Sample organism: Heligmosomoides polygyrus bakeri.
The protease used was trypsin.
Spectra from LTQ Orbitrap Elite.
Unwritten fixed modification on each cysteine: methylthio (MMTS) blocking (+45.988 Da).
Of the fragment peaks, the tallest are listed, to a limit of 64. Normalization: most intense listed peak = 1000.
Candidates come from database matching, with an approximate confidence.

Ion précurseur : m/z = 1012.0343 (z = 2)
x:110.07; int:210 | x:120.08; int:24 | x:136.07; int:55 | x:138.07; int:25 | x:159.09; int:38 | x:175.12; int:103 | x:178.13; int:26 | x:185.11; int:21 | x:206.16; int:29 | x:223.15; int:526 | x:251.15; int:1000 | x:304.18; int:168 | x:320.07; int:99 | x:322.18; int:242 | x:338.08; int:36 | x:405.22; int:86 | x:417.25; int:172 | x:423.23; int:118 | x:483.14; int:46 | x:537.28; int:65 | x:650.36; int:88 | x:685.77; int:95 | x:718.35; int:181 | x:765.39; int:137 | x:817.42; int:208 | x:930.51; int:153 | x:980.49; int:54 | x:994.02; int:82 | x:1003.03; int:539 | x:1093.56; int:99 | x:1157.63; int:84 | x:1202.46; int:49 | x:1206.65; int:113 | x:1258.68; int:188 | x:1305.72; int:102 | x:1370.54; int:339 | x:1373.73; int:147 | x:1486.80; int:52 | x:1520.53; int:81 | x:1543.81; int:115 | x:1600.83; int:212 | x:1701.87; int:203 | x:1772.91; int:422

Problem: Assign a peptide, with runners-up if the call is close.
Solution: HLATGGLDTNIIVWDLER
Chance of being right: 0.99
Close rivals: none in contention

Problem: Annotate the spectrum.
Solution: 175.12 y1, 417.25 y3, 718.35 y5, 817.42 y6, 930.51 y7, 1157.63 y9, 1258.68 y10, 1486.80 y12, 1543.81 y13, 1600.83 y14, 1701.87 y15, 1772.91 y16, 423.23 b4, 537.28 b6, 650.36 b7, 765.39 b8, 980.49 b10, 1093.56 b11, 1206.65 b12, 1305.72 b13, 304.18 b3-H2O, 405.22 b4-H2O, 223.15 a2, 1003.03 prec-H2O++, 110.07 imm(H)

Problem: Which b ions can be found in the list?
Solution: b4, b6, b7, b8, b10, b11, b12 and b13.

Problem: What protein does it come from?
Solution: Actin-interacting protein 1 (A0A183FXD5), residues 138 to 155; the same sequence is also encoded elsewhere (other genes: 1).